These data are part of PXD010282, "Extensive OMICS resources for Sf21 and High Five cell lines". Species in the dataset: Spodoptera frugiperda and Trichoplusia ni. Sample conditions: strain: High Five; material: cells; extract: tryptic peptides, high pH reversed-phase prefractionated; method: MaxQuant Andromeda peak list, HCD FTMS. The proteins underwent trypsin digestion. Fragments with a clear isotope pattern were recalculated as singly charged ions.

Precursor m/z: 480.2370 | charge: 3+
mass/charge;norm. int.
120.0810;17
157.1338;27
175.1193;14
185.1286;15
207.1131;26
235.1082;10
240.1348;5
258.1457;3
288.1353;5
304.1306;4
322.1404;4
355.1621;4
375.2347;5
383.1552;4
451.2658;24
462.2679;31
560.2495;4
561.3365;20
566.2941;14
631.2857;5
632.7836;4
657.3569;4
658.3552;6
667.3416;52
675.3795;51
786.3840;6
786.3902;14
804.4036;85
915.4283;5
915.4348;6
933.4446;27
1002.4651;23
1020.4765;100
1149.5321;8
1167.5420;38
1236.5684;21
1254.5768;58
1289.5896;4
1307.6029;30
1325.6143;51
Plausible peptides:
#1 IASFSEHTDYIR	0.99
Calculated monoisotopic mass: 1437.6888 Da | Precursor mass error: +0.2 ppm | Explained intensity: 80% | Bond coverage: 10 of 11 | Order not fixed by the main ion series: Y10-I11
Peak identities: immonium F at 120.08; a_2 at 157.13; y_1 at 175.12; b_2 at 185.13; int SF-CO at 207.11; int SF at 235.11; int SFS-H2O at 304.13; int SFS at 322.14; y_3 at 451.27; y_4 at 566.29; y_5 at 667.34; y_6-H2O at 786.39; y_6 at 804.40; y_7-H2O at 915.43; y_7 at 933.44; y_8-H2O at 1002.47; y_8 at 1020.48; y_9-H2O at 1149.53; y_9 at 1167.54; y_10-H2O at 1236.57; y_10 at 1254.58; y_11-H2O at 1307.60; y_11 at 1325.61